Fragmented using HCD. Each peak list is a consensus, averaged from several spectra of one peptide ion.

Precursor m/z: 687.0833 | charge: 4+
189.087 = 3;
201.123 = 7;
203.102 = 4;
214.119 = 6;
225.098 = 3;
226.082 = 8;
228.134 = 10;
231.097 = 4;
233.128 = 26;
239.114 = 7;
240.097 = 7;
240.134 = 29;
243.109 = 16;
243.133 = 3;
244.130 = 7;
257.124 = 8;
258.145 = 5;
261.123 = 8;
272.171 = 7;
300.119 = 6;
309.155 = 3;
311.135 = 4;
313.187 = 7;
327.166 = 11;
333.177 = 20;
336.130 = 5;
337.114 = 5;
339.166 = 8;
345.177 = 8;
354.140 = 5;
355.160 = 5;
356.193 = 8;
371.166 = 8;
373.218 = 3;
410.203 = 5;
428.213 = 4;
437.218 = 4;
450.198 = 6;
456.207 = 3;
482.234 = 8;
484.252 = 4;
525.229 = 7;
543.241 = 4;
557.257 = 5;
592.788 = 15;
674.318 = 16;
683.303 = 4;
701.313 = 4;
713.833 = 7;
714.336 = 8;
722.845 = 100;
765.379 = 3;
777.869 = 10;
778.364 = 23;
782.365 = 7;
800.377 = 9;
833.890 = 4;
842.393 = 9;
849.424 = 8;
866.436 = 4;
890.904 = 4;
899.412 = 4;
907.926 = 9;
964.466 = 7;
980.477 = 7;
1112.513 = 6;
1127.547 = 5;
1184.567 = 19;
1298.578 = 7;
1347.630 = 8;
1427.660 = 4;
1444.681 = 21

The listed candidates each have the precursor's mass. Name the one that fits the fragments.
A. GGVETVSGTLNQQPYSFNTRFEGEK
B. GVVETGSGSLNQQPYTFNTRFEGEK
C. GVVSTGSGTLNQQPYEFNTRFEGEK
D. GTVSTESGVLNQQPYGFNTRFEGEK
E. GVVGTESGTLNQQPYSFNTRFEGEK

D

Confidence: 0.99
Annotated peaks: 722.85 y12^2+; 240.13 b3-18; 233.13 internal-PY-28; 778.36 y13-17^2+; 1444.68 y12; 333.18 y3; 1184.57 y10; 243.11 internal-NQ; 674.32 y11^2+; 592.79 y10^2+; 327.17 b4-18; 228.13 internal-LN; 777.87 y13-18^2+; 907.93 y15^2+; 800.38 b9-18; 842.39 y14-17^2+; 714.34 y12-17^2+; 261.12 internal-PY; 345.18 b4; 356.19 internal-LNQ; 371.17 internal-NQQ; 482.23 y12^3+; 1347.63 y11; 257.12 internal-QQ; 244.13 internal-SGV; 980.48 y8; 964.47 y16^2+; 201.12 internal-TV; 713.83 y12-18^2+; 258.15 b3; 557.26 b6-18; 1127.55 y9; 701.31 b8-18; 899.41 y15-17^2+; 231.10 internal-TE; 428.21 b5-18; 203.10 internal-TE-28; 484.25 internal-LNQQ; 1427.66 y12-17; 866.44 y7; 189.09 internal-ST